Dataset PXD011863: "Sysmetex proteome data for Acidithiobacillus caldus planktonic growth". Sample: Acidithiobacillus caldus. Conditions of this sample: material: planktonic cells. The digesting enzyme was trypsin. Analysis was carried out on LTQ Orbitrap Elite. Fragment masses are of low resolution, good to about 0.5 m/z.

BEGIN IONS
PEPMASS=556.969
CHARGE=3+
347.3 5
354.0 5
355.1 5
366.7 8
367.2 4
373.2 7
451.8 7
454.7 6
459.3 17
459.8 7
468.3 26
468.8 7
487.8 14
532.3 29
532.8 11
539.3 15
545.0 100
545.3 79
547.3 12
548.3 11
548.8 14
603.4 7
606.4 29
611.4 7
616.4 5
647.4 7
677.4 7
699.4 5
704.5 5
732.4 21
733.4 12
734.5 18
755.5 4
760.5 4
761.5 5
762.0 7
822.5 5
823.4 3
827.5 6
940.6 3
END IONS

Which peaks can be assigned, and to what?
347.3 y3 | 606.4 y6 | 677.4 y7 | 734.5 y8 | 454.7 y10++ | 603.4 b6 | 704.5 b7 | 761.5 b8 | 468.3 b10++ | 611.4 b14++ | 762.0 b17++ | 459.3 b10-H2O++ | 487.8 b11-H2O++ | 532.3 b12++ or y5-NH3

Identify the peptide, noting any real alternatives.
HPVVAVTGSSGAGTTTVK (very strong)